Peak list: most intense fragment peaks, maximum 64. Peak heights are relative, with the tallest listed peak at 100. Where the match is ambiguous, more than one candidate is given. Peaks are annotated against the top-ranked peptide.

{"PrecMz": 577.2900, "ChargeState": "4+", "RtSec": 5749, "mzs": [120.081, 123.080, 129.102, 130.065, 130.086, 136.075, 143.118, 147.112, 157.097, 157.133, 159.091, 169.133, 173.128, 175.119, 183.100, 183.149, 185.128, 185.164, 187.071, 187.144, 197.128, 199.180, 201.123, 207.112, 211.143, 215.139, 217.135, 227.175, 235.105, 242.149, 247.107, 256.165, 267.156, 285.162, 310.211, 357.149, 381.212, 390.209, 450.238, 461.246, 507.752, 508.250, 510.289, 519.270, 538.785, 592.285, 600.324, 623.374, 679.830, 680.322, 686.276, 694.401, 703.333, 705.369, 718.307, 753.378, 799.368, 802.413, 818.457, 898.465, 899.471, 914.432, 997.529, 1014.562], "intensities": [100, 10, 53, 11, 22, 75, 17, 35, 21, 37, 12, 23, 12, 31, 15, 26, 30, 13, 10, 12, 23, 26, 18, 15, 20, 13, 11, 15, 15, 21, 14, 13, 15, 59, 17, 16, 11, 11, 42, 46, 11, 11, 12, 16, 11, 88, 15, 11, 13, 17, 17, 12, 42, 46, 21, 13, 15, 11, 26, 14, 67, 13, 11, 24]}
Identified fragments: 120.08 imm. F, 129.10 y1-18, 130.09 y1-17, 136.08 imm. Y, 147.11 y1, 201.12 y2-17, 357.15 b3, 381.21 y3, 450.24 y8^2, 507.75 y9^2, 508.25 y9^2+i, 679.83 y12-18^2, 680.32 y12-17^2, 799.37 b7-17, 802.41 y7, 899.47 y8
Plausible peptides:
#1 NNQFQALLQYADPVNAHYAK isolated at M+1 (0.90)
PTMs: none; Theoretical neutral mass: 2304.1287 Da; Share of listed intensity explained: 34%; Bonds covered: 6 of 19; Neutral mass: 2305.131 Da (M+1 peak); Residues the ladder does not order: N1-Q3, F4-A11, V14-H17, Y18-A19

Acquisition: The sample originates from Homo sapiens. Sample conditions: run type: fraction series; strain: HEK293; material: cells; dose: 1 mg peptide; fraction: 04. Digest: trypsin. Fragmentation was carried out by HCD.